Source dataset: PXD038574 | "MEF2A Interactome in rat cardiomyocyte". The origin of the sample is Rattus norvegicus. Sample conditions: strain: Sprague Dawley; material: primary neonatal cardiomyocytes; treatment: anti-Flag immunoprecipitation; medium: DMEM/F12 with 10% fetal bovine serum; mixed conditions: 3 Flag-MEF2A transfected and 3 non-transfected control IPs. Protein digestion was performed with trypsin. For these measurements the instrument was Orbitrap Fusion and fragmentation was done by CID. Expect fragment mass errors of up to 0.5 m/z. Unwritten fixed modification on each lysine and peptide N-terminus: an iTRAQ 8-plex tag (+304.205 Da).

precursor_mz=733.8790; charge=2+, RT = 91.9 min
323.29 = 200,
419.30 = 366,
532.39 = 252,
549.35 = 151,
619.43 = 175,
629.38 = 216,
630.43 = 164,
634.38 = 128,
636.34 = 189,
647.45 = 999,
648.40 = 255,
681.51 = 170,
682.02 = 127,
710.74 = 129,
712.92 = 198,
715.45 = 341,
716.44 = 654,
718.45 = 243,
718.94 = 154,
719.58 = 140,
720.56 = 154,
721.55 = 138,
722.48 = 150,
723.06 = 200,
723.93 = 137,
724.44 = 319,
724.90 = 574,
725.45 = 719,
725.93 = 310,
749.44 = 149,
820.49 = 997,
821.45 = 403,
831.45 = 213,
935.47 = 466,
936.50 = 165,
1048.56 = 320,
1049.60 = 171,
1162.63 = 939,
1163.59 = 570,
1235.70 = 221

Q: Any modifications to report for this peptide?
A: Negative.

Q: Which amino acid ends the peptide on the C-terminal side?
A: Arginine, R.

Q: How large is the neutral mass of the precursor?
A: The expression (m/z − 1.00728) × 2 evaluates to 1465.743 Da.

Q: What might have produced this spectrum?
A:
- NIDALSGMEGR (prob. 0.99)

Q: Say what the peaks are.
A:
419.30,b1
532.39,b2
549.35,y5
619.43,a3
629.38,b3-H2O
636.34,y6
647.45,b3
648.40,b3 13C
718.45,b4
724.90,precursor-H2O^2
749.44,y7
820.49,y8
821.45,y8 13C
831.45,b5
935.47,y9
936.50,y9 13C
1048.56,y10
1049.60,y10 13C
1235.70,b9

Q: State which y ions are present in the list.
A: y5, y6, y7, y8, y9 and y10.